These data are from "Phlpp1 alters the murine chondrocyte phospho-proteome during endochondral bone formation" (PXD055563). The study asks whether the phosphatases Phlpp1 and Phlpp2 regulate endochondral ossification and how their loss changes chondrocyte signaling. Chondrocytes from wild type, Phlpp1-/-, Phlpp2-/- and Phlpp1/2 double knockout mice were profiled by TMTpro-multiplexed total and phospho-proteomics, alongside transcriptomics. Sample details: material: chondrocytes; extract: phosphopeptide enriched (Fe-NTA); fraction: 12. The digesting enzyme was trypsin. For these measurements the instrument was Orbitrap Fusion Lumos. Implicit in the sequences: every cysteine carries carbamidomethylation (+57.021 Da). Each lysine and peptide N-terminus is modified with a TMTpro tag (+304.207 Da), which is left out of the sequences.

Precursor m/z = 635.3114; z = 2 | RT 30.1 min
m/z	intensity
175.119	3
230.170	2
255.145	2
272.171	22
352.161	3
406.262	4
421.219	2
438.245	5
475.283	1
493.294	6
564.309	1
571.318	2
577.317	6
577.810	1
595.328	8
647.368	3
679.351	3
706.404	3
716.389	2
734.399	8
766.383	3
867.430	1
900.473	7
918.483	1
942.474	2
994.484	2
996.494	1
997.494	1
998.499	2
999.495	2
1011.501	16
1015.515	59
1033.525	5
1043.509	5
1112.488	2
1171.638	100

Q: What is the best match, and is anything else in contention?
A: TSPGSPS(ph)PR (very strong)

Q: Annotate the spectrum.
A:
- y1, 175.119
- y2-NH3, 255.145
- y2, 272.171
- b1, 406.262
- y4-H3PO4, 438.245
- b2-H2O, 475.283
- b2, 493.294
- b4, 647.368
- y7-H3PO4, 679.351
- a5, 706.404
- b5-H2O, 716.389
- b5, 734.399
- y8-H3PO4, 766.383
- b7-H3PO4, 900.473

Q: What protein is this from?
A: LIM domain only 7 (Lmo7, A0AAQ4VMW3), residues 1612 to 1620.

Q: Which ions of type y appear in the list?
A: y1 and y2.